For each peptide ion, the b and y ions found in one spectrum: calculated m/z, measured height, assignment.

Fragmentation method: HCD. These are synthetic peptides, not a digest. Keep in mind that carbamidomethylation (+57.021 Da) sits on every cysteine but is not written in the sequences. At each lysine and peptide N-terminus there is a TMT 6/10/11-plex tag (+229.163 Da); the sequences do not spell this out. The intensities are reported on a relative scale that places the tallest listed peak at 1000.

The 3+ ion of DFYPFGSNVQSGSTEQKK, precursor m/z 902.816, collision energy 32
345.197(350) "b1"
376.276(270) "y1"
431.300(120) "y3^2"
492.266(410) "b2"
495.821(50) "y4^2"
546.345(60) "y5^2"
589.861(100) "y6^2"
618.372(170) "y7^2"
655.329(970) "b3"
661.888(150) "y8^2"
725.917(200) "y9^2"
733.534(80) "y2"
775.451(150) "y10^2"
832.473(80) "y11^2"
861.592(110) "y3"
875.989(60) "y12^2"
899.450(170) "b5"
904.499(280) "y13^2"
956.472(100) "b6"
978.034(60) "y14^2"
990.635(80) "y4"
1026.560(1000) "y15^2"
1043.504(60) "b7"
1108.092(130) "y16^2"
1157.547(110) "b8"
1181.626(80) "y17^2"
1235.736(110) "y7"
1256.615(80) "b9"
1322.768(160) "y8"

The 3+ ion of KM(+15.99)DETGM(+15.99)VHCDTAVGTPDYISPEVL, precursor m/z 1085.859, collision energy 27
231.170(101) "y2"
425.249(76) "b3^2"
457.266(1000) "y4"
544.298(354) "y5"
760.386(76) "b9^2"
849.490(63) "b3"
897.915(152) "b11^2"
948.439(63) "b12^2"
983.957(304) "b13^2"
1032.525(152) "y9"
1033.491(570) "b14^2"
1062.002(165) "b15^2"
1112.526(494) "b16^2"
1190.594(38) "y11"
1218.566(190) "b18^2"
1300.098(240) "b19^2"
1356.640(354) "b20^2"
1382.706(51) "b8"
1400.156(329) "b21^2"

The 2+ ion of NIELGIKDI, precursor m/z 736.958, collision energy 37
344.213(1000) "b1"
457.297(400) "b2"
586.340(930) "b3"
604.387(500) "y3"
613.897(240) "b7^2"
671.411(950) "b8^2"
699.424(340) "b4"
717.471(140) "y4"
756.445(490) "b5"
774.492(510) "y5"
869.529(260) "b6"
887.576(350) "y6"
1016.619(300) "y7"
1129.703(170) "y8"

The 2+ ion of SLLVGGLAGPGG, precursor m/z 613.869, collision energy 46
133.061(20) "y2"
230.114(780) "y3"
287.135(130) "y4"
317.202(380) "b1"
430.286(810) "b2"
543.370(1000) "b3"
642.439(320) "b4"
699.460(390) "b5"
756.482(780) "b6"
869.566(110) "b7"
940.603(40) "b8"
997.624(20) "b9"

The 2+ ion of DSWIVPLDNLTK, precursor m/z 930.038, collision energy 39
345.197(410) "b1"
376.276(490) "y1"
432.229(490) "b2"
477.323(310) "y2"
515.311(40) "y7^2"
590.407(100) "y3"
618.308(1000) "b3"
704.450(340) "y4"
731.393(870) "b4"
819.477(110) "y5"
830.461(540) "b5"
932.561(60) "y6"
1029.614(690) "y7"
1128.683(140) "y8"
1155.625(40) "b8"
1241.767(30) "y9"

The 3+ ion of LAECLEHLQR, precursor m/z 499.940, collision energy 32
175.119(330) "y1"
277.164(500) "y4^2"
303.178(300) "y2"
341.685(90) "y5^2"
343.254(110) "b1"
398.227(100) "y6^2"
414.291(290) "b2"
416.262(600) "y3"
478.243(100) "y7^2"
541.779(330) "b7^2"
543.334(780) "b3"
553.320(1000) "y4"
578.282(60) "y9^2"
598.321(60) "b8^2"
662.350(80) "b9^2"
682.363(660) "y5"
703.365(760) "b4"
795.447(200) "y6"
816.449(290) "b5"
945.491(450) "b6"
955.478(80) "y7"